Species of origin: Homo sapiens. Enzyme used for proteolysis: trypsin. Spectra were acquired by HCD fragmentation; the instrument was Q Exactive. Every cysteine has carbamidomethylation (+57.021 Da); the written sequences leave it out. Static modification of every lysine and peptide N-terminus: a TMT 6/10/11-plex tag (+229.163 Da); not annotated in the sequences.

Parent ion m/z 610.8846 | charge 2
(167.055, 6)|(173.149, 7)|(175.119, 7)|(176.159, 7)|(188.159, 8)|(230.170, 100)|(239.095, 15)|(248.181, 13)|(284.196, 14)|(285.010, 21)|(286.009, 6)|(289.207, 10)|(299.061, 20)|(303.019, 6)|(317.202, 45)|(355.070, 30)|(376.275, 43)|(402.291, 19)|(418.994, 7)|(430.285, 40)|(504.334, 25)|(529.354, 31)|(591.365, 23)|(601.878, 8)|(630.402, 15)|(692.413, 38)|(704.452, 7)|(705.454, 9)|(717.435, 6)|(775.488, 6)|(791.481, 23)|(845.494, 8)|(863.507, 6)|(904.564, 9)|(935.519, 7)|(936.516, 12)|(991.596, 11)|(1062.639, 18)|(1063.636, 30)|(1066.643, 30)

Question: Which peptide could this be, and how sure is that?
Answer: SIVTSQK
P(correct): 0.99
Alternatives: nothing close

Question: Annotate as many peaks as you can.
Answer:
230.170 whole tag
289.207 a1+
317.202 b1+
376.275 y1+
402.291 a2+
430.285 b2+
504.334 y2+
529.354 b3+
591.365 y3+
601.878 precursor-H2O++
630.402 b4+
692.413 y4+
717.435 b5+
791.481 y5+
845.494 b6+
904.564 y6+

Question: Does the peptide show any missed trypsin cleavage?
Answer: Zero.

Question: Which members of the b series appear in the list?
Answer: b1, b2, b3, b4, b5 and b6.